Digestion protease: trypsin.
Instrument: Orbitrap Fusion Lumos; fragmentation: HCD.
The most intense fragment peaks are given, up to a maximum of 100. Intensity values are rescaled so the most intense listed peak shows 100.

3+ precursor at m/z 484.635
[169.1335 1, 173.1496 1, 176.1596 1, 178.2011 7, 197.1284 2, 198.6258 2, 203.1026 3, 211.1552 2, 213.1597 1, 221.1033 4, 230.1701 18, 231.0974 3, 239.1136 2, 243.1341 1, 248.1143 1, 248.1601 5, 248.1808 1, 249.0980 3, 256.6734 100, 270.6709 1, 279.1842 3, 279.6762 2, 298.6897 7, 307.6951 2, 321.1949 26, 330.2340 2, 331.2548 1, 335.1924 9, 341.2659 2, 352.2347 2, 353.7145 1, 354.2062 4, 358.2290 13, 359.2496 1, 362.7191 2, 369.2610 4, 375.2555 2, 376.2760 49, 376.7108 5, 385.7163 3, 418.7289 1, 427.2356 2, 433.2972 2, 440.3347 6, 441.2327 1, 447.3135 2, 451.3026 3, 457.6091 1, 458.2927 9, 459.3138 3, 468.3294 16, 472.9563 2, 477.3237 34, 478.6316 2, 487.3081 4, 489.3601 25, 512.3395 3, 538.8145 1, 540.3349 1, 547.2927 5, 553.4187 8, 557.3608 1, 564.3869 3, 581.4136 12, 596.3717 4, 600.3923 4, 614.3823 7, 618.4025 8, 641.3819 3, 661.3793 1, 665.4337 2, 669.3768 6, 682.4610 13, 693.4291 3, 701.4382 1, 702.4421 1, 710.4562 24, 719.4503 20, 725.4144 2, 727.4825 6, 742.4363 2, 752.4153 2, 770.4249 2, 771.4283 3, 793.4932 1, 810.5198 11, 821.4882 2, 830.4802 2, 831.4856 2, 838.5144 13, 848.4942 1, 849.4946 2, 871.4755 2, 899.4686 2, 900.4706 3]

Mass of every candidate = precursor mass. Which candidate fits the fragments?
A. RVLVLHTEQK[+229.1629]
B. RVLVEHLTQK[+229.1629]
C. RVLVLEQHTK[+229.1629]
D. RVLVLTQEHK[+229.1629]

Chosen: C (RVLVLEQHTK[+229.1629]). Looking at matched b and y ions, we get 6 for A, 4 for B, 12 for C and 10 for D.

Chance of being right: 0.99
Matched peaks: y1 (376.28); y2 (477.32); y3 (614.38); y3 2+ (307.70); y4 (742.44); y5 (871.48); b3 (369.26); b4 (468.33); b5 (581.41); b6 (710.46); b7 (838.51); b9 2+ (538.81); y1-NH3 (359.25); y2-H2O (459.31); y3-H2O (596.37); y3-H2O 2+ (298.69); y4-NH3 (725.41); y4-H2O 2+ (362.72); y5-H2O 2+ (427.24); b3-NH3 (352.23); b4-NH3 (451.30); b5-NH3 (564.39); b6-NH3 (693.43); b7-NH3 (821.49); a3 (341.27); a4 (440.33); a5 (553.42); a6 (682.46); a7 (810.52); prec-H2O 3+ (478.63); intact tag (230.17)